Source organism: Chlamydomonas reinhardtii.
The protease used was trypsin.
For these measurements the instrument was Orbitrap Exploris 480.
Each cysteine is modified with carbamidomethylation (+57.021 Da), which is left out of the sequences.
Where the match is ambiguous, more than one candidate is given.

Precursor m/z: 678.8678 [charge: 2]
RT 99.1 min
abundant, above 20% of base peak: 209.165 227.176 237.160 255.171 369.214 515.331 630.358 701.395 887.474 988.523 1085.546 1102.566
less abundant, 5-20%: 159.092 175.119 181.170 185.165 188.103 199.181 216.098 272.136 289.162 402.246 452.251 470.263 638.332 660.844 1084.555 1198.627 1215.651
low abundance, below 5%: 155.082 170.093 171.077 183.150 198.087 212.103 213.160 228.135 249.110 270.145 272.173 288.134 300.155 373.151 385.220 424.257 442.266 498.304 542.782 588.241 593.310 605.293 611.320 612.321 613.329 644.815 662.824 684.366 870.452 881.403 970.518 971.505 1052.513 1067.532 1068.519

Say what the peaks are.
{"175.119": "y1 +R", "289.162": "y2 +N", "402.246": "y3 +I", "515.331": "y4 +I", "630.358": "y5 +D", "701.395": "y6 +A", "887.474": "y7 +W", "988.523": "y8 +T", "1102.566": "y9 +N", "1215.651": "y10 +L", "255.171": "b2 +[Acetyl]-VL", "369.214": "b3 +N", "470.263": "b4 +T", "272.136": "y2-NH3", "385.220": "y3-NH3", "498.304": "y4-NH3", "613.329": "y5-NH3", "684.366": "y6-NH3", "870.452": "y7-NH3", "970.518": "y8-H2O", "971.505": "y8-NH3", "1084.555": "y9-H2O", "1085.546": "y9-NH3", "542.782": "y9-H2O++", "1198.627": "y10-NH3", "237.160": "b2-H2O", "452.251": "b4-H2O", "638.332": "b5-H2O", "227.176": "a2", "442.266": "a4", "188.103": "internal NT-CO", "198.087": "internal NT-H2O", "216.098": "internal NT", "228.135": "internal LN", "288.134": "internal TW", "300.155": "internal ADI", "373.151": "internal WAD", "159.092": "imm. W"}

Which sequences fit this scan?
- [Acetyl]-VLNTWADIINR, fairly confident, 90%